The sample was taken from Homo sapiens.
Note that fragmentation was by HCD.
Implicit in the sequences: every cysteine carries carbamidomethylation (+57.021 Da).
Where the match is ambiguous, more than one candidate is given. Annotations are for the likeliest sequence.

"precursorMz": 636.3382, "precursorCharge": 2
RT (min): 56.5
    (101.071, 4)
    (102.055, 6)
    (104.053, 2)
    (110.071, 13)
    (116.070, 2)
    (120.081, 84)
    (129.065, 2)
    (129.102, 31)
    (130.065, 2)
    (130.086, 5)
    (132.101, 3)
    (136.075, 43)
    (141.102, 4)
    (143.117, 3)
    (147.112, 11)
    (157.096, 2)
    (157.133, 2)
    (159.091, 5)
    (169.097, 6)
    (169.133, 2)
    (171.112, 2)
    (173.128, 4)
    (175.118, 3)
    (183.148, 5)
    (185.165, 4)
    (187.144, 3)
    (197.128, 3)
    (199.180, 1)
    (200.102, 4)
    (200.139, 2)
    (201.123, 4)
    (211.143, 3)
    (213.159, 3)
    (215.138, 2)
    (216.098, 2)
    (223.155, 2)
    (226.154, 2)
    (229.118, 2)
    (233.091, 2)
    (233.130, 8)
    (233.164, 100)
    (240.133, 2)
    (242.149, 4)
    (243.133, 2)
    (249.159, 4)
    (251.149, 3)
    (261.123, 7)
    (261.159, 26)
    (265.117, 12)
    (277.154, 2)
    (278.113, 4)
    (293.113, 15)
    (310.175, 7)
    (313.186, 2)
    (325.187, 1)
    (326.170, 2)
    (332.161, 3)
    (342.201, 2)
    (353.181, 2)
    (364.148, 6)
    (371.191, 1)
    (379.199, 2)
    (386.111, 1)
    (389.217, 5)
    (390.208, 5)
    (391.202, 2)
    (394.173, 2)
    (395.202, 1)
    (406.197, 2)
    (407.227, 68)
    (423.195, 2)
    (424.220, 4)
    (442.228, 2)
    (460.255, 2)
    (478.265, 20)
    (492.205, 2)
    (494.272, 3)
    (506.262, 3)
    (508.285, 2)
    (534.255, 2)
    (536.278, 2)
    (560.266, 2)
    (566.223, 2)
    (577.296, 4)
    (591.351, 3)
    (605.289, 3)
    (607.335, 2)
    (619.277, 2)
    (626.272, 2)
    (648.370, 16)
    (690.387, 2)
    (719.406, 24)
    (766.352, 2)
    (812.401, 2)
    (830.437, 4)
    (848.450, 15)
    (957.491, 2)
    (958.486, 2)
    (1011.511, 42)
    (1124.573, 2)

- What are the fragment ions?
  101.071 = internal AG-CO | 102.055 = E immonium | 120.081 = F immonium | 129.065 = internal AG | 129.102 = y1-H2O | 130.086 = y1-NH3 | 136.075 = Y immonium | 141.102 = internal AP-CO | 143.117 = internal GL-CO | 147.112 = y1 | 169.097 = internal AP | 171.112 = internal GL | 233.130 = internal PY-CO | 233.164 = a2 | 242.149 = internal AGL | 249.159 = internal IY-CO | 261.123 = internal PY | 261.159 = b2 | 265.117 = internal YE-CO | 277.154 = internal IY | 293.113 = internal YE | 310.175 = y2 | 313.186 = internal AGLA | 332.161 = internal APY | 364.148 = internal YEA | 371.191 = internal EAGL | 389.217 = y3-H2O | 406.197 = internal IYE | 407.227 = y3 | 424.220 = b3 | 460.255 = y4-H2O | 478.265 = y4 | 506.262 = y9^2+ | 591.351 = y5 | 648.370 = y6 | 719.406 = y7 | 830.437 = y8-H2O | 848.450 = y8 | 1011.511 = y9

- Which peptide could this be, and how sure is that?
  {"FIYEAGLAPYK": "99%"}

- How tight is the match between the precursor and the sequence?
  A theoretical m/z of 636.3372 puts the error at +1.6 ppm.

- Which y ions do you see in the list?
  y1, y2, y3, y4, y5, y6, y7, y8 and y9.